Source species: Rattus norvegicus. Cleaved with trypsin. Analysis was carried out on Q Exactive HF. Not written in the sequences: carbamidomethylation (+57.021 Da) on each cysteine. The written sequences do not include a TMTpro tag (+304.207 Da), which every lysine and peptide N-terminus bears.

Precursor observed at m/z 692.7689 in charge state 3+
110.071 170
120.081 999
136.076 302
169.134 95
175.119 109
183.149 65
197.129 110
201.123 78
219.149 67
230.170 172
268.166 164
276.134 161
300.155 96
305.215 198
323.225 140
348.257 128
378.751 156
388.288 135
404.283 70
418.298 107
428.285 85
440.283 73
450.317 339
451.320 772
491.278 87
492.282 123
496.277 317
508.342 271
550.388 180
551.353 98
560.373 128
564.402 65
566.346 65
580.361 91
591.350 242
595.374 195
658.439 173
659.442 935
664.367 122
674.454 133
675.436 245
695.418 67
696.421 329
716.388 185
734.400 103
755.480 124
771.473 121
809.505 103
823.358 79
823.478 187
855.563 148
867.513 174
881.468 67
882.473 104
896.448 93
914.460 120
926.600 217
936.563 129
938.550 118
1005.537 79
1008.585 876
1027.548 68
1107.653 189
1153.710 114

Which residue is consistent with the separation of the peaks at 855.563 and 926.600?
Peak-to-peak difference 71.037; matches alanine (A), residue mass 71.037.

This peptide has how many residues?
15 amino acid residues.

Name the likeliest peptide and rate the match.
VVGVPVALDLITSGK, very high

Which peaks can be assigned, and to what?
PVA internal	268.166
ALD internal	300.155
intact tag	305.215
b1	404.283
y1	451.320
PVALD internal	496.277
y2	508.342
b3	560.373
y3	595.374
b4	659.442
y4	696.421
y5	809.505
b6	855.563
b7	926.600

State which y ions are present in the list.
y1, y2, y3, y4 and y5.

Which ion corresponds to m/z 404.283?
The peak at m/z 404.283 belongs to b1, i.e. the first residue (V), charge 1+.

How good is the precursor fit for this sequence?
We calculate m/z 692.7690, so the error is -0.1 ppm.

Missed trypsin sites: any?
Zero missed sites.